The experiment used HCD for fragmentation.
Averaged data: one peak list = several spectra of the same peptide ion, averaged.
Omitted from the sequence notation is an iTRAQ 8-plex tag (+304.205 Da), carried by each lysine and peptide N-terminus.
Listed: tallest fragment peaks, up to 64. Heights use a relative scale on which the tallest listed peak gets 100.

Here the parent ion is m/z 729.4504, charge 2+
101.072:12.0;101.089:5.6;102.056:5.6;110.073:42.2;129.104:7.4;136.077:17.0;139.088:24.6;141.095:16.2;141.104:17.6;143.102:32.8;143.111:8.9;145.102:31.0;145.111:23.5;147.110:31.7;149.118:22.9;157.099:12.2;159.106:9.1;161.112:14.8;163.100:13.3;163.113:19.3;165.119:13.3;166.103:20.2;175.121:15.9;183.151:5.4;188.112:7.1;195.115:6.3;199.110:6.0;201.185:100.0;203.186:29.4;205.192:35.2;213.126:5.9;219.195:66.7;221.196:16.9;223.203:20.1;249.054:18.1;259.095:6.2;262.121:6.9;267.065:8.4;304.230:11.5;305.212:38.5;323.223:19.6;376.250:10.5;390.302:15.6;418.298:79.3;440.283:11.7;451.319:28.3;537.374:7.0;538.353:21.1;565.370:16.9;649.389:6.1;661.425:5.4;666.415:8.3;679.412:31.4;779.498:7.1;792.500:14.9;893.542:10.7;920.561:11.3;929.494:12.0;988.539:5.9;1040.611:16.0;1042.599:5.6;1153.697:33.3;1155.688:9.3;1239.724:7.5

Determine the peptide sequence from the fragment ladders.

For precursor m/z 729.4504 and charge 2+: neutral mass 1456.886 Da.

y series, reading in from the C-terminus, initial value water plus a proton (19.018):
y1 451.319: +432.301 = K(+304.21)
y2 538.353: +87.034 = S
y3 666.415: +128.062 = Q
y4 779.498: +113.083 = L/I
y5 893.542: +114.044 = N
y6 1040.611: +147.069 = F
MH+ - last y ion: 417.28 = L/I with the terminal +304.21

We read the b series from the N-terminus, starting from a proton (1.007):
b1 418.298: +417.291 = L/I with the terminal +304.21
b2 565.370: +147.072 = F
b3 679.412: +114.042 = N
b4 792.500: +113.088 = L/I
b5 920.561: +128.061 = Q
The last b ion falls 519.32 short of MH+ minus water, which corresponds to a gap that may be K(+304.21) + S (this step gives no order)

The matched peptide reads LFNLQSK and has a calculated mass of 1456.886 Da. These steps cannot tell L from I.

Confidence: 99%
What each peak is: b1 (418.298) | tag ion (305.212) | b3 (679.412) | y1 (451.319) | y2 (538.353) | b2 (565.370) | y6 (1040.611) | a1 (390.302) | b4 (792.500) | imm Q (101.072) | b5 (920.561) | y5 (893.542) | y3 (666.415) | y4 (779.498) | a2 (537.374) | y3-NH3 (649.389)